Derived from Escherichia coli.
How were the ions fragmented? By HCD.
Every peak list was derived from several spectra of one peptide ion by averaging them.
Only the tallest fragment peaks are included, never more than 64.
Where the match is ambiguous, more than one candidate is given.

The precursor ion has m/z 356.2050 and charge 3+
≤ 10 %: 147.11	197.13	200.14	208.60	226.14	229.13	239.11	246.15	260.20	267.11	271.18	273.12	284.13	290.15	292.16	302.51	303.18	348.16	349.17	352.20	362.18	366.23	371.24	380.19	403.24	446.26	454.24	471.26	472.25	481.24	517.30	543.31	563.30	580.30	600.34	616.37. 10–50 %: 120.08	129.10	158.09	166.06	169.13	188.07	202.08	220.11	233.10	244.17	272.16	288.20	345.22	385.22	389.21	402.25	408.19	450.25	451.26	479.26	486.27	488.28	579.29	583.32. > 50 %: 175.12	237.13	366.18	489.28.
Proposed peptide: VHELVSNLR [firm, 99%]
Modifications: none; Monoisotopic mass: 1065.5931 Da; Explained intensity: 51%; Cleavages seen: 7 of 8; Source protein: Triosephosphate isomerase (tpiA, P0A858); Location: 19-27; Protein's organism: Escherichia coli
Labelled peaks:
y1-17: 158.09
y1: 175.12
int(SN): 202.08
b2: 237.13
int(HE-28): 239.11
int(HE): 267.11
y2-17: 271.18
y2: 288.20
b3-18: 348.16
int(HEL-18): 362.18
b3: 366.18
int(HEL): 380.19
y3-17: 385.22
y3: 402.25
y3 iso1: 403.24
y4-18: 471.26
y4-17: 472.25
b4: 479.26
y4: 489.28